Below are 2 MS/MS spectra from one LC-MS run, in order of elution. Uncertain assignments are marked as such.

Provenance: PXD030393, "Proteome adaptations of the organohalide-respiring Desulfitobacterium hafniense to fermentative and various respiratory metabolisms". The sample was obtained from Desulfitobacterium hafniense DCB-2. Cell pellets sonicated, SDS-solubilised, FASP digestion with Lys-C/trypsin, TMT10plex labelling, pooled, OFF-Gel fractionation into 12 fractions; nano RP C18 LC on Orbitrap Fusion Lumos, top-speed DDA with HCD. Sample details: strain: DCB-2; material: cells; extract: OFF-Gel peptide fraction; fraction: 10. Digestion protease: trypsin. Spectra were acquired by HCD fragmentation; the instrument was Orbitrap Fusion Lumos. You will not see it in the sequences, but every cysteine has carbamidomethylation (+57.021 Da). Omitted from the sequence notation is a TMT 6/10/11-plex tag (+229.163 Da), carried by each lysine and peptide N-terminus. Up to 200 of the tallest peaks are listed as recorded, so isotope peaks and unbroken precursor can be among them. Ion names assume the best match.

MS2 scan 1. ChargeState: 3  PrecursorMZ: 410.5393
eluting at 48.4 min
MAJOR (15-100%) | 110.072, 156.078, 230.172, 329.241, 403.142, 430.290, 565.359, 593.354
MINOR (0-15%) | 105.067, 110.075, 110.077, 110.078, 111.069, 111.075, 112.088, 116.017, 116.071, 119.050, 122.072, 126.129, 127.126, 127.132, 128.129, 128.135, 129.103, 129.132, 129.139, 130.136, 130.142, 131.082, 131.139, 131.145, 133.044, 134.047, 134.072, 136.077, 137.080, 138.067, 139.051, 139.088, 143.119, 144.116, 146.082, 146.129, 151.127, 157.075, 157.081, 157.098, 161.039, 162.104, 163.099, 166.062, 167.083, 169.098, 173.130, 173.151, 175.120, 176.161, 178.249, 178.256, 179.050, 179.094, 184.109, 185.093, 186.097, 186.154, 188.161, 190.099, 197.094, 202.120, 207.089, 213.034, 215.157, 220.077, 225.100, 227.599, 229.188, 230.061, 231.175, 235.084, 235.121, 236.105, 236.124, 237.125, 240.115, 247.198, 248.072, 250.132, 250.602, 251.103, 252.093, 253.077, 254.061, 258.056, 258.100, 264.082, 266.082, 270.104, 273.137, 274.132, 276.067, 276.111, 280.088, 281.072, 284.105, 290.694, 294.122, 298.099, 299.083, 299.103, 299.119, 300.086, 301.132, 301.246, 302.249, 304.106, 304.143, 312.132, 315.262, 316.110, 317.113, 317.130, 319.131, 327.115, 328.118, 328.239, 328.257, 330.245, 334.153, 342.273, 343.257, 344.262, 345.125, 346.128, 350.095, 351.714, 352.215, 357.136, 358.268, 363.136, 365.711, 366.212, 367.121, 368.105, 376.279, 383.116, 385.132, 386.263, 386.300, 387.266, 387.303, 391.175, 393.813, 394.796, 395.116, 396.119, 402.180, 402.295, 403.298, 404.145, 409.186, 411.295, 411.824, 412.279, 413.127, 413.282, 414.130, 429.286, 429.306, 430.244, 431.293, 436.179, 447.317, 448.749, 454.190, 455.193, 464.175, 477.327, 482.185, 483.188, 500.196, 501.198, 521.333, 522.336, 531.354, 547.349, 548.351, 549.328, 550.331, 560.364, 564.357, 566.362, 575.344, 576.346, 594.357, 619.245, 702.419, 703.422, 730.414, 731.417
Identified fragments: {"156.078": "y(1)", "316.110": "y(2)", "403.142": "y(3)", "500.196": "y(4)", "250.602": "y(4)++", "319.131": "y(5)++", "329.241": "b(1)", "430.290": "b(2)", "593.354": "b(3)", "730.414": "b(4)", "365.711": "b(4)++", "138.067": "y(1)-H2O", "298.099": "y(2)-H2O", "385.132": "y(3)-H2O", "482.185": "y(4)-H2O", "619.245": "y(5)-H2O", "412.279": "b(2)-H2O", "575.344": "b(3)-H2O", "448.749": "b(6)-H2O++", "301.246": "a(1)", "402.295": "a(2)", "565.359": "a(3)", "702.419": "a(4)", "157.098": "internal-PS-CO", "167.083": "internal-PS-H2O", "185.093": "internal-PS", "220.077": "internal-SC-CO", "230.061": "internal-SC-H2O", "235.121": "internal-HP", "248.072": "internal-SC", "273.137": "internal-YH-CO", "301.132": "internal-YH", "327.115": "internal-PSC-H2O", "345.125": "internal-PSC", "402.180": "internal-TYH", "110.072": "imm. H", "133.044": "imm. C(cam)", "136.077": "imm. Y", "230.172": "intact tag", "126.129": "reporter ion", "127.126": "reporter ion", "127.132": "reporter ion", "128.129": "reporter ion", "128.135": "reporter ion", "129.132": "reporter ion", "129.139": "reporter ion", "130.136": "reporter ion", "130.142": "reporter ion", "131.139": "reporter ion", "131.145": "reporter ion", "134.047": "imm. C(cam) 13C", "137.080": "imm. Y 13C", "157.081": "y(1) 13C", "186.097": "internal-PS 13C", "231.175": "intact tag 13C", "236.124": "internal-HP 13C", "251.103": "y(4)++ 13C", "299.103": "y(2)-H2O 13C", "302.249": "a(1) 13C", "317.113": "y(2) 13C", "328.118": "internal-PSC-H2O 13C", "330.245": "b(1) 13C", "346.128": "internal-PSC 13C", "366.212": "b(4)++ 13C", "403.298": "a(2) 13C", "404.145": "y(3) 13C", "413.282": "b(2)-H2O 13C", "431.293": "b(2) 13C", "483.188": "y(4)-H2O 13C", "501.198": "y(4) 13C", "566.362": "a(3) 13C", "576.346": "b(3)-H2O 13C", "594.357": "b(3) 13C", "703.422": "a(4) 13C", "731.417": "b(4) 13C"}
Match: VTYHPSCH
Probability: 99%
Could also be: none found
Monoisotopic mass: 1228.5862 Da
Precursor error: +8.0 ppm
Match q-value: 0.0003
Termini: one end was not made by the enzyme

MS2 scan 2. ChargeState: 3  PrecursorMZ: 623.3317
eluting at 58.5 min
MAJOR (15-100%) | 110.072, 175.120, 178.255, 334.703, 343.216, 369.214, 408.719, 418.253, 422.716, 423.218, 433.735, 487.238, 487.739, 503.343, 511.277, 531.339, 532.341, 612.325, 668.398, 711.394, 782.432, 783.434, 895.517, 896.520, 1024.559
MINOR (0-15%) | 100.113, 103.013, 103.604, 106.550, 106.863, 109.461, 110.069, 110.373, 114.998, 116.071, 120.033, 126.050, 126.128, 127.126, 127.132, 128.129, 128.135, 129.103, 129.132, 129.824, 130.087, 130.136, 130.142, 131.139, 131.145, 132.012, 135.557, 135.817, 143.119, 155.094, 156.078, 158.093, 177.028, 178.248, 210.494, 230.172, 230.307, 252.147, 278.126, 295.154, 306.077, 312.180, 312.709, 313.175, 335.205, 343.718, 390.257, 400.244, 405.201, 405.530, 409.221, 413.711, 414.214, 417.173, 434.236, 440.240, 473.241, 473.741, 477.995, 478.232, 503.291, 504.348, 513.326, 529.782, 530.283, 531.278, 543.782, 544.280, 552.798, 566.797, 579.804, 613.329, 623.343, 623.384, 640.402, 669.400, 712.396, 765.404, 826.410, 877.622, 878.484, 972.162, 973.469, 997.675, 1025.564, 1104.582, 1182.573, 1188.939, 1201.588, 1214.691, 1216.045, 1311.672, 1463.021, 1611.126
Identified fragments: {"175.120": "y(1)", "312.180": "y(2)", "440.240": "y(3)", "511.277": "y(4)", "612.325": "y(5)", "711.394": "y(6)", "782.432": "y(7)", "895.517": "y(8)", "1024.559": "y(9)", "418.253": "b(2)", "531.339": "b(3)", "422.716": "b(5)++", "973.469": "b(6)", "487.238": "b(6)++", "543.782": "b(7)++", "158.093": "y(1)-NH3", "295.154": "y(2)-NH3", "765.404": "y(7)-NH3", "878.484": "y(8)-NH3", "400.244": "b(2)-H2O", "513.326": "b(3)-H2O", "826.410": "b(5)-H2O", "413.711": "b(5)-H2O++", "478.232": "b(6)-H2O++", "390.257": "a(2)", "503.343": "a(3)", "110.072": "imm. H", "230.172": "intact tag", "126.128": "reporter ion", "127.126": "reporter ion", "127.132": "reporter ion", "128.129": "reporter ion", "128.135": "reporter ion", "129.132": "reporter ion", "130.136": "reporter ion", "130.142": "reporter ion", "131.139": "reporter ion", "131.145": "reporter ion", "414.214": "b(5)-H2O++ 13C", "423.218": "b(5)++ 13C", "487.739": "b(6)++ 13C", "504.348": "a(3) 13C", "532.341": "b(3) 13C", "544.280": "b(7)++ 13C", "613.329": "y(5) 13C", "712.396": "y(6) 13C", "783.434": "y(7) 13C", "896.520": "y(8) 13C", "1025.564": "y(9) 13C"}
Match: TSLH(ox)CEIAVTAQHR
Probability: 70%
Could also be: another sequence or form (30%)